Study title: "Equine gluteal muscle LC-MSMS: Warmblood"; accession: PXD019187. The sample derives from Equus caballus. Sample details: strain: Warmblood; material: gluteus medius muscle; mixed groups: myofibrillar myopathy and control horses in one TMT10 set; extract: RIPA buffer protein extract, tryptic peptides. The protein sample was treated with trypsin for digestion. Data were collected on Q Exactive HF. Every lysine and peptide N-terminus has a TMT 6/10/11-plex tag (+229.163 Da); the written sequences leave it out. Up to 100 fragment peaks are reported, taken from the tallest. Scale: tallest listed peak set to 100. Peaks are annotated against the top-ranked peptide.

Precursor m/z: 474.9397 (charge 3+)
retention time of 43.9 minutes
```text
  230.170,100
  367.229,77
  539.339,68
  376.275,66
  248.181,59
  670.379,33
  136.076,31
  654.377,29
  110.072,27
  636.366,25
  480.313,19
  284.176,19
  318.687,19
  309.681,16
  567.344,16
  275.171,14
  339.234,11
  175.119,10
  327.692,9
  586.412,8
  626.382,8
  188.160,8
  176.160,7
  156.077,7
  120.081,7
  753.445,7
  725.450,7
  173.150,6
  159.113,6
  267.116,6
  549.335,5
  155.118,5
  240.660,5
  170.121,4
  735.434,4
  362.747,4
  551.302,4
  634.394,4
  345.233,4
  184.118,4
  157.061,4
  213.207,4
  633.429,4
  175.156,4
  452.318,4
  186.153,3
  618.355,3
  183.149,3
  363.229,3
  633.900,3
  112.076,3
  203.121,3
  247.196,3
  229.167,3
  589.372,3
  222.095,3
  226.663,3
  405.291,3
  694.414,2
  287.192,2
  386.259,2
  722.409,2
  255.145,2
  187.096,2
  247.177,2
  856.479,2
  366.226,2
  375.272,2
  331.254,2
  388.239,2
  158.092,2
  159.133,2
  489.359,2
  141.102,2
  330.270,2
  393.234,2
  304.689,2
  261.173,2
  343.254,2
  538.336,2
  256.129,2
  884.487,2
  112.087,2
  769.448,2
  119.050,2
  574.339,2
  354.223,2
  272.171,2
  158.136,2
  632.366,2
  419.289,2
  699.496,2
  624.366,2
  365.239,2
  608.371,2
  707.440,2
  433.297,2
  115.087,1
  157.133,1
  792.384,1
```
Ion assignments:
110.072	imm. H
136.076	imm. Y
184.118	b1++
230.170	whole tag
240.660	b2++
275.171	b3-H2O++
284.176	b3++
318.687	b4-H2O++
327.692	b4++
339.234	a1
367.229	b1
376.275	y1
452.318	a2
480.313	b2
539.339	y2
549.335	b3-H2O
567.344	b3
626.382	a4
636.366	b4-H2O
654.377	b4
670.379	y3
725.450	a5
735.434	b5-H2O
753.445	b5
769.448	y4
856.479	y5
884.487	b6
Proposed sequence: HISSVMYK - 99%
PTMs: only the fixed ones | Theoretical neutral mass: 1421.8107 Da | Error: -9.4 ppm | Intensity explained: 67% | Bond coverage: 7 of 7 | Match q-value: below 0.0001 | Organism: Equus caballus